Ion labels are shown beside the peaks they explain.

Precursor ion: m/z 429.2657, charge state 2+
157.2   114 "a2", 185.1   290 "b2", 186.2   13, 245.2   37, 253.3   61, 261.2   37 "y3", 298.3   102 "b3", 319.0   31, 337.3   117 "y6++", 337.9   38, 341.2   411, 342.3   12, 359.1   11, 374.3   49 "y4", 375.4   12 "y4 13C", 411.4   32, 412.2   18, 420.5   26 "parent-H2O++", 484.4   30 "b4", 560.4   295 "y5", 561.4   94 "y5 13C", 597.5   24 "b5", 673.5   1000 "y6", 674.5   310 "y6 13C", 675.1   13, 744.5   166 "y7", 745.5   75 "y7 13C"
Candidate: IAIWIGGK (confidence 0.80) / IALWIGGK (confidence 0.20)
These differ only by I and L, which have the same mass.
Observed mass: 856.517 Da

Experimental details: Organisms in this study: Bathymodiolus thermophilus and Bathymodiolus azoricus. Conditions of this sample: material: gill tissue. Protease: trypsin. Fragments were measured at unit resolution, so match them within 0.5 m/z.